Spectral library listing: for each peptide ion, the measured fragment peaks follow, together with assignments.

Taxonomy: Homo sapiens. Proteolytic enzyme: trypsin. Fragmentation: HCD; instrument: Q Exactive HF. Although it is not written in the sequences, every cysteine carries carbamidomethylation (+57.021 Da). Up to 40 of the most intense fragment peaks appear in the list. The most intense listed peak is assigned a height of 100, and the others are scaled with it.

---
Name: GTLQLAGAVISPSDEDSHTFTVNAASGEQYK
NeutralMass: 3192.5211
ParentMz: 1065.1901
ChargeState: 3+
masses: [2271.02, 2270.06, 2182.97, 1639.77, 1575.67, 1552.74, 1415.68, 1398.64, 1397.68, 1341.13, 1314.63, 1305.61, 1296.60, 1277.10, 1241.58, 1192.05, 1183.54, 1167.56, 1135.50, 1091.98, 1082.98, 1056.50, 967.44, 853.40, 811.47, 782.37, 711.33, 694.40, 624.30, 584.34, 566.33, 513.30, 495.29, 436.22, 400.22, 382.21, 299.17, 254.15, 242.15, 228.13]
heights: [30, 31, 46, 27, 27, 19, 41, 30, 25, 52, 40, 73, 26, 21, 43, 80, 20, 45, 100, 91, 21, 19, 59, 22, 20, 31, 38, 18, 21, 18, 22, 20, 21, 18, 24, 18, 18, 41, 56, 39]
assignment: [null, null, "y(20)", "y(15)", null, "y(14)", "y(13)", "y(13)-NH3", "y(27)^2+", "y(26)^2+", "y(12)", "y(25)^2+", "y(25)-H2O^2+", "y(24)^2+", "y(23)^2+", "y(22)^2+", "y(22)-NH3^2+", "y(11)", "y(21)^2+", "y(20)^2+", "y(20)-H2O^2+", null, "y(9)", "y(8)", "b(9)", "y(7)", "y(6)", "b(8)-H2O", "y(5)", "b(6)", "b(6)-H2O", "b(5)", "b(5)-H2O", null, "b(4)", "b(4)-H2O", "internal-AGAV", "b(3)-H2O", "internal-LQ", "internal-GAV"]
Chance of being right: 99%

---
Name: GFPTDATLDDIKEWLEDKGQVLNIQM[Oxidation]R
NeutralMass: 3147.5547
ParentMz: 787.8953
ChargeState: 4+
masses: [1332.72, 1275.74, 1235.68, 1174.09, 1173.60, 1074.58, 1049.59, 1020.49, 1010.57, 1002.52, 1002.02, 982.49, 982.17, 953.47, 949.81, 937.98, 916.14, 889.49, 873.45, 872.45, 854.44, 849.46, 844.46, 829.35, 790.42, 737.37, 737.13, 736.88, 726.44, 721.12, 706.38, 677.34, 666.86, 613.34, 563.30, 450.21, 385.17, 314.13, 284.14, 242.19]
heights: [100, 18, 19, 23, 23, 50, 57, 16, 24, 21, 16, 35, 17, 15, 21, 28, 26, 26, 24, 15, 18, 17, 17, 26, 46, 38, 42, 22, 19, 15, 16, 43, 79, 18, 15, 18, 17, 24, 23, 19]
assignment: [null, null, null, null, "y(19)^2+", "y(9)", null, null, "y(9)-CH4SO", "y(16)^2+ isotope", "y(16)^2+", null, "y(25)^3+", null, "y(24)^3+", "y(15)^2+", "y(23)^3+", "y(7)", "y(14)^2+", null, null, null, null, null, "y(6)", null, null, null, null, null, null, "y(5)", null, "y(5)-CH4SO", "y(4)", "y(3)", "internal-PTDA", "internal-PTD", "b(3)-H2O", null]
Chance of being right: 99%

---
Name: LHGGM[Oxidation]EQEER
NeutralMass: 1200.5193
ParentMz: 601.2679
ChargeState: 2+
masses: [951.38, 894.37, 887.39, 592.77, 592.25, 583.75, 583.33, 569.27, 565.23, 557.31, 555.75, 551.75, 549.73, 544.73, 540.29, 512.73, 483.26, 473.24, 455.23, 427.23, 417.25, 316.21, 315.20, 310.18, 308.17, 304.16, 299.14, 292.17, 275.21, 272.17, 251.15, 234.12, 223.16, 175.12, 166.06, 147.11, 136.08, 129.10, 110.07, 84.08]
heights: [89, 11, 80, 14, 16, 38, 38, 30, 9, 92, 8, 31, 8, 88, 8, 35, 14, 29, 15, 9, 21, 18, 17, 35, 10, 27, 11, 8, 10, 13, 100, 25, 22, 55, 32, 20, 14, 65, 29, 33]
assignment: ["y(8)", "y(7)", "y(8)-CH4SO", null, null, null, null, "precursor-CH4SO^2+", null, null, null, null, null, "y(9)^2+", null, "y(9)-CH4SO^2+", null, null, null, null, null, null, null, null, "b(3)", "y(2)", null, null, null, null, "b(2)", null, "a(2)", "y(1)", null, null, null, null, "imm. H", null]
Chance of being right: 99%